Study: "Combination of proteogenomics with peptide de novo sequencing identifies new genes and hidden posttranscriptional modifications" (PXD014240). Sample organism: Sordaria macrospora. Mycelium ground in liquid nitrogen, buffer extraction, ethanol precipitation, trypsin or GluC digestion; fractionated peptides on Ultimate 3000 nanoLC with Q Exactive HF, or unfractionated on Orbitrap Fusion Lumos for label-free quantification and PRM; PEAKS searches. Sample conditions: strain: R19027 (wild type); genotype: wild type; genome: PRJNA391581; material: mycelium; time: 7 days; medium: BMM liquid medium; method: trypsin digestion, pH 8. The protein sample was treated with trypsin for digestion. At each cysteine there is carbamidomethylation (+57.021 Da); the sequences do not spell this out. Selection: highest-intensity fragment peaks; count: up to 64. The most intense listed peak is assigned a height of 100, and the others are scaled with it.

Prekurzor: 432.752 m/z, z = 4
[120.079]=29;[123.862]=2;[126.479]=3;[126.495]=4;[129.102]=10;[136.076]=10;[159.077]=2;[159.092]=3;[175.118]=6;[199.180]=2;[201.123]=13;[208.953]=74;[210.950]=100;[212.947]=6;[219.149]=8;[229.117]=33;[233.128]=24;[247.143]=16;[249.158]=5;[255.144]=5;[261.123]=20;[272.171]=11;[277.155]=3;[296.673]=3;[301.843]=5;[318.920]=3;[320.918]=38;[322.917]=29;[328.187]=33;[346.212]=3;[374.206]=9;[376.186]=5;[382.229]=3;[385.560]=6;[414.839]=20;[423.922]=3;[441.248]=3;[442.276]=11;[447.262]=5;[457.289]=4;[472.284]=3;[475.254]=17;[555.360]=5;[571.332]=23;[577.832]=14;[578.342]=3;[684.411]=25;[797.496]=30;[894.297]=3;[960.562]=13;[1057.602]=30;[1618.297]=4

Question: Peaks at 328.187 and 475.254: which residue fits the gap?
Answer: A residue mass of 147.068, that of phenylalanine (F), matches the observed gap of 147.067.

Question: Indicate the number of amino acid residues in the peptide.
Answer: A total of 15 residues.

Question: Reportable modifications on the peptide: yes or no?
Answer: Negative.

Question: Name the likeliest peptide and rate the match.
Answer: VEVFVPPYLLNGKPR
Estimated confidence: 0.99

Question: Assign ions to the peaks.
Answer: {"175.118": "y1 +R", "272.171": "y2 +P", "457.289": "y4 +GK", "571.332": "y5 +N", "684.411": "y6 +L", "797.496": "y7 +L", "960.562": "y8 +Y", "1057.602": "y9 +P", "577.832": "y10++ +P", "385.560": "y10+++", "229.117": "b2 +VE", "328.187": "b3 +V", "475.254": "b4 +F", "255.144": "y2-NH3", "201.123": "a2", "447.262": "a4", "219.149": "VF-CO internal", "233.128": "PY-CO internal", "247.143": "VF internal", "249.158": "YL-CO internal", "261.123": "PY internal", "277.155": "YL internal", "346.212": "VFV internal", "374.206": "PYL internal", "376.186": "EVF internal", "441.248": "FVPP internal", "120.079": "imm. F", "136.076": "imm. Y"}

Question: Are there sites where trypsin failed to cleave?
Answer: None present.

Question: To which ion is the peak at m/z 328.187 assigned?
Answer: Identity of m/z 328.187: b3 - the first 3 residues (VEV), charge 1+.